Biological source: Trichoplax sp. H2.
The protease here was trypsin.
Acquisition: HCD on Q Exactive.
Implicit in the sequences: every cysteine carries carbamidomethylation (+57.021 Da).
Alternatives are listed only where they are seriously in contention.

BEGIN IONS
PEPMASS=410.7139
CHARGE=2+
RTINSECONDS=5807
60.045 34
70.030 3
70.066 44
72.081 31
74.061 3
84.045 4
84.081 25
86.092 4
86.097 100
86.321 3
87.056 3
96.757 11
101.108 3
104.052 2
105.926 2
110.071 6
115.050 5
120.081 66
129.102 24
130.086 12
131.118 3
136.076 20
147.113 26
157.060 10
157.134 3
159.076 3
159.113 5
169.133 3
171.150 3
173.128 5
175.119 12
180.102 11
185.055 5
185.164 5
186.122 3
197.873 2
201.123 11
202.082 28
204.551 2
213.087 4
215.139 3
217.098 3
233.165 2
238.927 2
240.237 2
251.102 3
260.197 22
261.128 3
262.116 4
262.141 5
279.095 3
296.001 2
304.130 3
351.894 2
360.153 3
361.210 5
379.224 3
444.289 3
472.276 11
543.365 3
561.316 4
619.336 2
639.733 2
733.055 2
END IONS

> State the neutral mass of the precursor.
The m/z less the proton mass (1.00728), all multiplied by 2, is 819.413 Da.

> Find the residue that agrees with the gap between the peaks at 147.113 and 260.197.
A residue mass of 113.084, that of leucine or isoleucine (L/I), matches the observed gap of 113.084.

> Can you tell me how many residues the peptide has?
A total of 7 residues.

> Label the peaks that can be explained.
86.097,immonium L/I
120.081,immonium F
70.066,immonium P
60.045,immonium S
202.082,b2
147.113,y1
84.081,immonium K-17
129.102,y1-18
260.197,y2
130.086,y1-17
472.276,y4
185.055,b2-17
213.087,DP internal
101.108,immonium K
87.056,a1
360.153,FDP internal

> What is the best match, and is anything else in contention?
NSFDPLK, fairly high

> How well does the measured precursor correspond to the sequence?
From the calculated m/z, 410.7136, an error of +0.7 ppm follows.